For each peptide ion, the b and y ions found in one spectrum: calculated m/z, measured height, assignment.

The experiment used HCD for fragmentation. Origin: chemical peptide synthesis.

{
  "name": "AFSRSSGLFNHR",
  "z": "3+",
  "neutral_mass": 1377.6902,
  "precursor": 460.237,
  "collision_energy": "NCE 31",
  "mass": [175.119,213.614,219.113,287.148,312.178,343.690,347.169,403.711,426.221,537.284,549.278,573.289,580.800,654.334,686.373,693.331,743.395,806.416,953.484],
  "int": [597,37,102,168,143,46,66,50,519,91,96,543,999,625,58,413,61,380,46],
  "label": ["y1","y3++","b2","y4++","y2","y5++","b7++","b8++","y3","y9++","b5","y4","y10++","y11++","y5","b7","y6","b8","b9"]
}

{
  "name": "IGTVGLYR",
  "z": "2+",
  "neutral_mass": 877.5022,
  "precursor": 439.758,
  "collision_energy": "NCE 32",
  "mass": [171.113,175.119,272.160,304.182,338.182,383.216,451.266,508.288,607.356,708.404,765.425],
  "int": [245,374,113,36,82,74,87,990,361,272,999],
  "label": ["b2","y1","b3","y5++","y2","y7++","y3","y4","y5","y6","y7"]
}

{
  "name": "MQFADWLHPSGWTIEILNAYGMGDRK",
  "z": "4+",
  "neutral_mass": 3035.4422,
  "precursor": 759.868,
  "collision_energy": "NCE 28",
  "mass": [147.113,159.092,260.106,303.214,407.175,413.697,449.216,475.262,478.212,562.779,593.239,606.303,619.322,663.324,670.003,683.843,715.690,740.385,826.388,853.753,877.432,897.425,900.414,926.455,964.120,969.141,1004.501,1011.468,1073.031,1124.552,1366.678,1367.625],
  "int": [109,80,871,95,143,33,29,39,28,107,21,58,49,206,76,72,55,36,223,97,255,118,95,999,200,96,327,158,96,63,31,40],
  "label": ["y1","y4+++","b2","y2","b3","y7++","y8++","y4","b4","y10++","b5","y5","y11++","y6","y18+++","y12++","y19+++","y13++","y7","y22+++","y23+++","y8","b15++","y24+++","b25+++","y25+++","y18++","y9","y19++","y10","y12","b24++"]
}

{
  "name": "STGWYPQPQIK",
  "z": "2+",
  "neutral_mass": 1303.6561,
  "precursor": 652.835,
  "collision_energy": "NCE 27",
  "mass": [147.113,189.087,246.108,260.197,355.713,388.255,432.188,437.245,485.308,530.285,595.251,609.319,613.367,692.304,710.420,820.362,873.483,917.415,1059.562,1116.584,1158.558,1217.631],
  "int": [56,80,32,29,64,6,171,68,385,7,122,4,25,4,999,14,391,1,30,99,9,1],
  "label": ["y1","b2","b3","y2","y6++","y3","b4","y7++","y4","y8++","b5","y10++","y5","b6","y6","b7","y7","b8","y8","y9","b10","y10"]
}

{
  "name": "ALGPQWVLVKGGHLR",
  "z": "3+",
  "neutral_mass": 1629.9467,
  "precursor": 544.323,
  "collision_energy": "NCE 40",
  "mass": [175.119,185.128,213.135,241.645,242.150,270.156,288.203,334.204,383.738,425.262,440.280,482.283,489.814,539.305,582.854,646.883,667.400,695.409,723.920,766.468,879.552,978.621,1164.700,1292.759],
  "int": [394,320,32,11,58,32,88,192,92,40,142,145,131,999,132,63,819,49,88,548,811,422,260,76],
  "label": ["y1","b2","y3++","y4++","b3","y5++","y2","y6++","y7++","y3","y8++","y4","y9++","y5","y10++","y11++","y6","y12++","y13++","y7","y8","y9","y10","y11"]
}

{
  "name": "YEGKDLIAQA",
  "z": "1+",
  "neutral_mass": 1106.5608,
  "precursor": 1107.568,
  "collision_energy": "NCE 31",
  "mass": [293.113,478.230,593.257,706.341,819.425,890.462,1018.520],
  "int": [215,135,520,999,899,480,194],
  "label": ["b2","b4","b5","b6","b7","b8","b9"]
}